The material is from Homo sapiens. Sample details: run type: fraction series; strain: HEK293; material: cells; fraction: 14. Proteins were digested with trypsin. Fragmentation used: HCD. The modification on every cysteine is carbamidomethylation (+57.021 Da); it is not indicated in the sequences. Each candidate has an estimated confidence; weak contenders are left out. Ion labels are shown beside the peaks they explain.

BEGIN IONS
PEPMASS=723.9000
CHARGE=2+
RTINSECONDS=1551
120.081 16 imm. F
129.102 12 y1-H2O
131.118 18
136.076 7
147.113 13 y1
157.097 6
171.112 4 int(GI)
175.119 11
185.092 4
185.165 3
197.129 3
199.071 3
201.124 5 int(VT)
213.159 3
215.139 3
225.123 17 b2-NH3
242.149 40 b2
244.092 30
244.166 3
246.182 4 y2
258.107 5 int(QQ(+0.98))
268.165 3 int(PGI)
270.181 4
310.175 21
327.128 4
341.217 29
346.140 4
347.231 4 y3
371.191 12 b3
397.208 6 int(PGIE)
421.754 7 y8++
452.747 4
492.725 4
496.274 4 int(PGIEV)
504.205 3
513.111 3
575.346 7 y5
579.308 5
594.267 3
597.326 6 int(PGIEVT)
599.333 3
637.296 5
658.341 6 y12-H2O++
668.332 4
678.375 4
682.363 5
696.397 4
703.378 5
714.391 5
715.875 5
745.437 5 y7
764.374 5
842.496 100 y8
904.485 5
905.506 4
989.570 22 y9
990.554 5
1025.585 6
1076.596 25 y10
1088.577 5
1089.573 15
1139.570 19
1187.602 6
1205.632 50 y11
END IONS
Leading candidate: LQQ(+0.98)SFPGIEVTVK
Est. probability: 99%
Modifications: deamidation on Q3 | Elemental formula: C66H107N15O21 | Backbone bonds with an ion: 9 of 12 | Organism: Homo sapiens